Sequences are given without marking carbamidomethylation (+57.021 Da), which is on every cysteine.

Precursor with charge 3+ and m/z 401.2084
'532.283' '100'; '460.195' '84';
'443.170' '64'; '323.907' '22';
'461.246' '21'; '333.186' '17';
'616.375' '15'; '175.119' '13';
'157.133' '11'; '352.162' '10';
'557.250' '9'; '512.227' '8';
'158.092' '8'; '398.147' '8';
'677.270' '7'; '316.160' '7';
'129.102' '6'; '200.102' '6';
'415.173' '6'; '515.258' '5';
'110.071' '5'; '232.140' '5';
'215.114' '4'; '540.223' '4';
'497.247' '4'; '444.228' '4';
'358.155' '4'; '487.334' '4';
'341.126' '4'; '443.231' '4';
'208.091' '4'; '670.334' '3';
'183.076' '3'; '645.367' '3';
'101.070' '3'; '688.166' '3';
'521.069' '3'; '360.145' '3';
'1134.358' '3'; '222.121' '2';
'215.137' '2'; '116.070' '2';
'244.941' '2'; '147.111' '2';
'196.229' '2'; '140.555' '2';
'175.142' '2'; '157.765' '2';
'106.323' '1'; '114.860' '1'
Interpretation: KGCNPLAQTGR (prob. 99%)
Modifications: only the fixed ones | Molecular formula: C48H84N18O16S | Error: +0.0 ppm | Intensity explained: 70% | Cleavages seen: 7 of 10 | Precursor neutral mass: 1200.603 Da | Residues whose order the peaks leave open: K1-N4
Fragment assignments: 101.070 = Q immonium, 158.092 = y1-NH3, 175.119 = y1, 200.102 = AQ internal, 215.114 = y2-NH3, 222.121 = y4-H2O++, 232.140 = y2, 316.160 = y3-NH3, 333.186 = y3, 443.170 = b4-NH3, 443.231 = y4-H2O, 460.195 = b4, 461.246 = y4, 515.258 = y5-NH3, 532.283 = y5, 540.223 = b5-NH3, 557.250 = b5, 645.367 = y6, 670.334 = b6

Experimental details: Conditions of this sample: material: cells. The digest was prepared with trypsin. Instrument for these spectra: Orbitrap Fusion Lumos.